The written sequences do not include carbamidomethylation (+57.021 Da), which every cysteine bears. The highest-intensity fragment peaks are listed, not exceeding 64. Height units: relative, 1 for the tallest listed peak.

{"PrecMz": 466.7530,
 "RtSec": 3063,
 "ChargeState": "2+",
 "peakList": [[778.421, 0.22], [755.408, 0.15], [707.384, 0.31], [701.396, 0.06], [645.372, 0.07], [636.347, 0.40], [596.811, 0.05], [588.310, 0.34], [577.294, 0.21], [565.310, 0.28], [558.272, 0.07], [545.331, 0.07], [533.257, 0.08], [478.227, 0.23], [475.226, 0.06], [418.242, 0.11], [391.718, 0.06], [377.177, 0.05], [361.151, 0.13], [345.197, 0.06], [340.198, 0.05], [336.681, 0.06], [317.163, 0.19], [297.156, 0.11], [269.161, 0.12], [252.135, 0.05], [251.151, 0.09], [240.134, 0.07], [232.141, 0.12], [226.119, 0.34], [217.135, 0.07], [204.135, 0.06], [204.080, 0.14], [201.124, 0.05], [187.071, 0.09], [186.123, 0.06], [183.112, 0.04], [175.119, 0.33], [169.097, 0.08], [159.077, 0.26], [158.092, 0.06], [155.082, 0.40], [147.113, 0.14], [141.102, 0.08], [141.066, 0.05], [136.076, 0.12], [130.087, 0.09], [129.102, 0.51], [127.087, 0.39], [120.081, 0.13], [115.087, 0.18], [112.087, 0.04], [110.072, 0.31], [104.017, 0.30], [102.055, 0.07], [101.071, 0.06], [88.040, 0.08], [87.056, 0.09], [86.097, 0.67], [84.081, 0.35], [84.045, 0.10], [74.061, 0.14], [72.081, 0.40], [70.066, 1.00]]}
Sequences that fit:
  GPAAAFTAAR: 0.99
Mods: none | Formula: C41H65N13O12 | Monoisotopic mass: 931.4876 Da | Precursor mass error: +4.2 ppm | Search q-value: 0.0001 | Protein's organism: Homo sapiens | Measured neutral mass: 931.491 Da
Identified fragments: Imm-P at 70.066, b2 at 155.082, y6 at 636.347, a2 at 127.087, b3 at 226.119, y1 at 175.119, y7 at 707.384, y5 at 565.310, y8 at 778.421, Imm-T at 74.061, Imm-F at 120.081, a4 at 269.161, b4 at 297.156, y4 at 418.242, int. PAA at 240.134, y1-NH3 at 158.092, Imm-R-NH3 at 112.087

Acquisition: Taxonomy: Homo sapiens. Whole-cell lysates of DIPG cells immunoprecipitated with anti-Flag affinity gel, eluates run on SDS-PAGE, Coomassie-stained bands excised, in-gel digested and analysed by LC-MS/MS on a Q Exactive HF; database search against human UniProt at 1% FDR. Recorded for this sample: material: anti-Flag immunoprecipitate from whole-cell lysate; extract: Flag affinity pull-down, SDS-PAGE gel bands. Proteolytic enzyme: trypsin. The fragmentation method was HCD, and the measurements were made on Q Exactive HF.